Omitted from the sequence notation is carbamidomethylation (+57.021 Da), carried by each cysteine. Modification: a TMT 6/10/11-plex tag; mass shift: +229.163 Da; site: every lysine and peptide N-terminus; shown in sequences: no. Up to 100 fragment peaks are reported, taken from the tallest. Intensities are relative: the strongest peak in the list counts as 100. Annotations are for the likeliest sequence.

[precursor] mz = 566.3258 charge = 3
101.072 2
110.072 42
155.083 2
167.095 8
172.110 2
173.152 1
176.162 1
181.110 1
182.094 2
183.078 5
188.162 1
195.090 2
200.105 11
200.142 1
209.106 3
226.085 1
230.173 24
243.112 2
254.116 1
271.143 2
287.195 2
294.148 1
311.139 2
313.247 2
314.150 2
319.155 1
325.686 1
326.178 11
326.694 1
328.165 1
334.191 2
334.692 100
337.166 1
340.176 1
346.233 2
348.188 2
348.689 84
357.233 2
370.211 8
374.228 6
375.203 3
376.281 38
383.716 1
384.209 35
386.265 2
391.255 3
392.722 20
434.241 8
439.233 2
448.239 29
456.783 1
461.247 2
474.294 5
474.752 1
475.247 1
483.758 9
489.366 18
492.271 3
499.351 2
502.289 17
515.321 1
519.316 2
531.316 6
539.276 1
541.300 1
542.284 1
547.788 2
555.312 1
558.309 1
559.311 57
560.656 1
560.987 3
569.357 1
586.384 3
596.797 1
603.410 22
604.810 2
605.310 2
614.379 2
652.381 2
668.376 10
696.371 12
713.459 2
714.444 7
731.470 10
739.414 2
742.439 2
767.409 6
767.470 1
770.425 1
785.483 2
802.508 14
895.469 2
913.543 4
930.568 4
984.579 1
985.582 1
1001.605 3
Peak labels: 376.281 y1, 489.366 y2, 603.410 y3, 731.470 y4, 802.508 y5, 930.568 y6, 1001.605 y7, 287.195 b1, 374.228 b2, 502.289 b3, 559.311 b4, 696.371 b5, 348.689 b5^2, 767.409 b6, 384.209 b6^2, 895.469 b7, 448.239 b7^2, 483.758 b8^2, 547.788 b9^2, 604.810 b10^2, 586.384 y3-17, 713.459 y4-18, 714.444 y4-17, 785.483 y5-17, 913.543 y6-17, 984.579 y7-17, 541.300 b4-18, 542.284 b4-17, 340.176 b5-17^2, 375.203 b6-18^2, 439.233 b7-18^2, 474.752 b8-18^2, 475.247 b8-17^2, 539.276 b9-17^2, 346.233 a2, 474.294 a3, 531.316 a4, 668.376 a5, 739.414 a6, 560.656 prec-17^3, 167.095 int(GH-28), 172.110 int(AQ-28), 181.110 int(HA-28), 195.090 int(GH), 200.105 int(AQ), 209.106 int(HA), 243.112 int(QN), 271.143 int(AQA), 314.150 int(AQN), 328.165 int(QAQ), 337.166 int(HAQ), 101.072 immonium Q, 110.072 immonium H, 230.173 cleaved tag, 605.310 b10^2+i, 985.582 y7-17+i
Peptide: GSQGHAQAQNLK, probability 99%
Mods: only the fixed ones | Precursor error: +7.9 ppm | Share of listed intensity explained: 72% | Bond coverage: 11 of 11 | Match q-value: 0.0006 | Taxon: Desulfitobacterium hafniense | Observed mass: 1695.956 Da | Cleavage: one end was not made by the enzyme | Stretches of unproven order: none

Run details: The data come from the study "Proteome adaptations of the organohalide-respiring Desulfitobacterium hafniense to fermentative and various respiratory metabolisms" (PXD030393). organism=Desulfitobacterium hafniense DCB-2. The proteins had been digested by trypsin. Measured on Orbitrap Fusion Lumos (HCD).